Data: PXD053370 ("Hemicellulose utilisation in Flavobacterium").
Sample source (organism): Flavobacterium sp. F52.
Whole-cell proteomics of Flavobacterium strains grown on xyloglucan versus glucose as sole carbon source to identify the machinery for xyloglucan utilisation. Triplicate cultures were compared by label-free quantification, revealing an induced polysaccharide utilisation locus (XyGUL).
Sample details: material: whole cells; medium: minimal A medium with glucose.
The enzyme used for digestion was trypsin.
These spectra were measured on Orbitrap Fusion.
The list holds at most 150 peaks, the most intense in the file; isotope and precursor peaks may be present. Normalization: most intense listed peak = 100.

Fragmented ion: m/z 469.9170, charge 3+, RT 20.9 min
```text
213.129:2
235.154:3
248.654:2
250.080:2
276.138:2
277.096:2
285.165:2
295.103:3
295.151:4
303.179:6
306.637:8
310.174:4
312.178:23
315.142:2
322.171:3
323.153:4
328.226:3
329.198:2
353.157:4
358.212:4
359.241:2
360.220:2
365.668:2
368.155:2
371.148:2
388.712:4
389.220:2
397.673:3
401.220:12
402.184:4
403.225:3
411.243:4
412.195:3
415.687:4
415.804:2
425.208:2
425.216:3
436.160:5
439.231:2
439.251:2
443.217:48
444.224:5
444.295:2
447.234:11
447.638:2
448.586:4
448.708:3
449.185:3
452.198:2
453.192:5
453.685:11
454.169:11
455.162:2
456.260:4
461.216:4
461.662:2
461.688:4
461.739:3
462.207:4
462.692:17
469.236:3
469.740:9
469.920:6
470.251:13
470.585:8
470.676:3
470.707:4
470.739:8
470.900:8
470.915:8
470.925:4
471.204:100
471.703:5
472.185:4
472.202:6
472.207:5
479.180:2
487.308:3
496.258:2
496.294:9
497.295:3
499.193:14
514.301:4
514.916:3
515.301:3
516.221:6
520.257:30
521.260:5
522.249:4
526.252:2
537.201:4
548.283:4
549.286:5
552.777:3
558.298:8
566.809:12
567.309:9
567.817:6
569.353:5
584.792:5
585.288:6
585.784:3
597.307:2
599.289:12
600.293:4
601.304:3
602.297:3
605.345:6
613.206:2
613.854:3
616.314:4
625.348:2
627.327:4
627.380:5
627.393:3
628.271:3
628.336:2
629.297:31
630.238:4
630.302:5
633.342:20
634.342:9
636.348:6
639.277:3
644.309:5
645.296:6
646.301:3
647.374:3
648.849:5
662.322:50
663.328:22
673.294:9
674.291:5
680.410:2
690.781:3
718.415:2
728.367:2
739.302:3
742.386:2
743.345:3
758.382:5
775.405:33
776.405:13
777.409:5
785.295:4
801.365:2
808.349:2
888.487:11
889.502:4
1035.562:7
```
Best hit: M(+15.99)KPFILNTHYK
Reliability: very strong, 99%
Modifications: oxidation on M1 | Molecular formula: C66H102N16O16S | Precursor mass error: -6.3 ppm | Explained intensity: 32% | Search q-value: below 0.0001
Peak identities:
  276.138 b2
  310.174 y2
  323.153 y5-17(2+)
  353.157 internal NTH
  358.212 internal PFI
  447.234 y3
  448.586 prec-64(3+)
  456.260 b4-64
  469.920 prec(3+)
  516.221 internal NTHY
  520.257 b4
  521.260 b4 M+1
  548.283 y4
  558.298 y9-17(2+)
  566.809 y9(2+)
  567.309 y9(2+) M+1
  605.345 a5
  616.314 b5-17
  633.342 b5
  634.342 b5 M+1
  644.309 y5-18
  645.296 y5-17
  646.301 y5-17 M+1
  662.322 y5
  663.328 y5 M+1
  758.382 y6-17
  775.405 y6
  776.405 y6 M+1
  777.409 y6 M+2
  888.487 y7
  1035.562 y8